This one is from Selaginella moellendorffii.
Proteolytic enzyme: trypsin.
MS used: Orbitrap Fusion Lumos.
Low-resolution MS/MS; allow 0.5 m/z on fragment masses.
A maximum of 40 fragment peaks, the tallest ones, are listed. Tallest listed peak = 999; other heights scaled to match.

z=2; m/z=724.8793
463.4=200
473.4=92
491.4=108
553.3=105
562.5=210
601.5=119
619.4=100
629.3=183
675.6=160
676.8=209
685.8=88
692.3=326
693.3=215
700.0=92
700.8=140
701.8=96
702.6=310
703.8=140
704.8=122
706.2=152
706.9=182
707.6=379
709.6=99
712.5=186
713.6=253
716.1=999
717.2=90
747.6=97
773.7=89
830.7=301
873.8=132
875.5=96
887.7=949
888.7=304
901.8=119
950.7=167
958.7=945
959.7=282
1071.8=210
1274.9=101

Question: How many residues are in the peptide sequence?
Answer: A total of 14 residues.

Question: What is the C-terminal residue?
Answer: R = arginine.

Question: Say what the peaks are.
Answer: a4 463.4; b4-H2O or y4 473.4; b4 491.4; b5 562.5; y5 or b6-H2O 601.5; b6 619.4; y13^2 675.6; y6 702.6; y6 iso1 703.8; precursor-H2O^2 716.1; b8 747.6; y7 773.7; y8 830.7; y9 887.7; y9 iso1 888.7; y10 958.7; y11 1071.8; b13 1274.9

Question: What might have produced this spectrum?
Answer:
1. VDYIAGGATQNAIR | confident, 99%

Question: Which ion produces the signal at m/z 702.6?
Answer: m/z 702.6: y6, the last 6 residues (TQNAIR), charge 1+.

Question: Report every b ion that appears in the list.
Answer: b4, b5, b6, b8 and b13.